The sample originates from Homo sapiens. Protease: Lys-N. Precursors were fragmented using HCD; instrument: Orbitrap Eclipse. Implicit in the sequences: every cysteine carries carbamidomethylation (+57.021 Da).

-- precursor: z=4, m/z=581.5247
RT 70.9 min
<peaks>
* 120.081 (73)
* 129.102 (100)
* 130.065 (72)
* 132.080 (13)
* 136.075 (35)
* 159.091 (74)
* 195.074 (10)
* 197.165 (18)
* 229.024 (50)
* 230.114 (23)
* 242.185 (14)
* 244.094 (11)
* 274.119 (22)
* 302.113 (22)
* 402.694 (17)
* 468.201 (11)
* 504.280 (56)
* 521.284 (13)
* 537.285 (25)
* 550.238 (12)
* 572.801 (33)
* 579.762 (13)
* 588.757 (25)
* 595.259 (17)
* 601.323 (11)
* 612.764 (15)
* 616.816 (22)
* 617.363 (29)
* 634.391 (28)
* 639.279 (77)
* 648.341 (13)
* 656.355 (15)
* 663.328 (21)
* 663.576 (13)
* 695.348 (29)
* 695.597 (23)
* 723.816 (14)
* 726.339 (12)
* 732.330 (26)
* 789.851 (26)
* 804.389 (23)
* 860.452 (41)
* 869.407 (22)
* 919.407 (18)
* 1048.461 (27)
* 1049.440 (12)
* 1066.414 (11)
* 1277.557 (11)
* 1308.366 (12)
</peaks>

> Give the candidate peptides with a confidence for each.
KIFDLQDWTQEDERDKDAA (confident, 99%)

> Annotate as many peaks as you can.
| m/z | ion |
|---|---|
| 120.08 | Imm-F |
| 159.09 | Imm-W |
| 230.11 | int TQ |
| 242.19 | b2 |
| 244.09 | int QD |
| 274.12 | int DW-CO |
| 302.11 | int DW |
| 402.69 | y7++ |
| 504.28 | b4 |
| 588.76 | y10++ |
| 617.36 | b5 |
| 639.28 | y11++ |
| 723.82 | y12-NH3++ |
| 732.33 | y12++ |
| 804.39 | y7 |
| 860.45 | b7 |
| 919.41 | y8 |
| 1048.46 | y9 |
| 1277.56 | y11 |

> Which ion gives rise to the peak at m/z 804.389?
That peak, m/z 804.389, is y7: the last 7 residues (ERDKDAA), charge 1+.

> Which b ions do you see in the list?
b2, b4, b5 and b7.